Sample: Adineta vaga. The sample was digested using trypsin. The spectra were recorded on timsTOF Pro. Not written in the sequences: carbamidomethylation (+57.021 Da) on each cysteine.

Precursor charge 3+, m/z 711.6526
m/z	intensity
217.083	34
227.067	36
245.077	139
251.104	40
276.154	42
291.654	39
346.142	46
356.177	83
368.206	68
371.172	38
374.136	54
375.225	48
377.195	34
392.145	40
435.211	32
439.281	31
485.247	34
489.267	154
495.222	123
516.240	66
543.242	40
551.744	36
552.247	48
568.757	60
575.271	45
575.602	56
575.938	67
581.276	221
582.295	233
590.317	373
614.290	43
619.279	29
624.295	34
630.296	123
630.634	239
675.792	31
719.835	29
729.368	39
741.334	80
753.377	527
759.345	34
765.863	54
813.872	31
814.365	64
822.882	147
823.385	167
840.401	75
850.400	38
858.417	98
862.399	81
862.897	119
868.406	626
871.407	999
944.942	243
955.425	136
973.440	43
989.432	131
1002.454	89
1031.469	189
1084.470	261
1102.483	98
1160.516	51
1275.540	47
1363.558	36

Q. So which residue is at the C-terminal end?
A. Lysine (K).

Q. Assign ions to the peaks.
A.
m/z 276.154: y(2)
m/z 590.317: y(5)
m/z 753.377: y(6)
m/z 377.195: y(6)++
m/z 868.406: y(7)
m/z 1031.469: y(8)
m/z 516.240: y(8)++
m/z 1160.516: y(9)
m/z 1275.540: y(10)
m/z 765.863: y(12)++
m/z 822.882: y(13)++
m/z 871.407: y(14)++
m/z 581.276: y(14)+++
m/z 944.942: y(15)++
m/z 630.296: y(15)+++
m/z 1002.454: y(16)++
m/z 245.077: b(2)
m/z 392.145: b(3)
m/z 759.345: b(6)
m/z 858.417: b(7)
m/z 973.440: b(8)
m/z 1102.483: b(9)
m/z 551.744: b(9)++
m/z 850.400: y(7)-H2O
m/z 813.872: y(13)-H2O++
m/z 814.365: y(13)-NH3++
m/z 862.399: y(14)-H2O++
m/z 862.897: y(14)-NH3++
m/z 227.067: b(2)-H2O
m/z 374.136: b(3)-H2O
m/z 741.334: b(6)-H2O
m/z 371.172: b(6)-H2O++
m/z 840.401: b(7)-H2O
m/z 955.425: b(8)-H2O
m/z 1084.470: b(9)-H2O
m/z 1363.558: b(11)-NH3
m/z 217.083: a(2)
m/z 251.104: YS internal
m/z 368.206: PNR internal
m/z 485.247: NRVD internal
m/z 552.247: b(9)++ M+1
m/z 630.634: y(15)+++ M+1
m/z 823.385: y(13)++ M+1

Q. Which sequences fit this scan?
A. EDFPNRVDEYDYSNLEK (99%)